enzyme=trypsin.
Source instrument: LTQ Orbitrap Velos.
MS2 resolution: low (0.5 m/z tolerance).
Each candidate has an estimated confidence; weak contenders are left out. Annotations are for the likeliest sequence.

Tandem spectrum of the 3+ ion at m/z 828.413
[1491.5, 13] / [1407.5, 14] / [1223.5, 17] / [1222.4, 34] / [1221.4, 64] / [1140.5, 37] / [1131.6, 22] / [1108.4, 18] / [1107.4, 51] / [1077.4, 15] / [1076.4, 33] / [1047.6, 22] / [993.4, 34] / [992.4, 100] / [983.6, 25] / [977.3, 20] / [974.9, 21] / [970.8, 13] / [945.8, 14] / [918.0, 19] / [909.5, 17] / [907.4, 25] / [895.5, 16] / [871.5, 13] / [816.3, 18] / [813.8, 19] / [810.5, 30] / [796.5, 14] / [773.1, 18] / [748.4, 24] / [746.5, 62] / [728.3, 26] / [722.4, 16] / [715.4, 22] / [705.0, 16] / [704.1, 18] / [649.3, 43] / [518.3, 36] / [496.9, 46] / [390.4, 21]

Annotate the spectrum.
m/z 518.3: y5
m/z 649.3: y6
m/z 748.4: y7
m/z 895.5: y8
m/z 992.4: y9
m/z 496.9: y9^2
m/z 1107.4: y10
m/z 1221.4: y11
m/z 1407.5: y13
m/z 704.1: y13^2
m/z 715.4: b7
m/z 977.3: b9
m/z 1076.4: b10
m/z 1491.5: b14
m/z 746.5: b14^2
m/z 918.0: b17^2
m/z 983.6: b18^2
m/z 1047.6: b20^2
m/z 1140.5: b21^2
m/z 810.5: b8-H2O
m/z 1131.6: b21-H2O^2
m/z 974.9: b18-NH3^2 or b18-H2O^2
m/z 993.4: y9 isotope
m/z 1077.4: b10 isotope
m/z 1108.4: y10 isotope
m/z 1222.4: y11 isotope

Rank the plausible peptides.
SKGISEIIC[+45.9877]VSVNDPFVMGAWGK
Probability correct: 99%
Next best: n/a

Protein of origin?
Peroxiredoxin-5 (BEMITA_LOCUS13945, A0A9P0AQ96), residues 115 to 137.

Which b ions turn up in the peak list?
b7, b9, b10, b14, b17, b18, b20 and b21.

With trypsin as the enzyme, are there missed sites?
1 left uncut: after K2.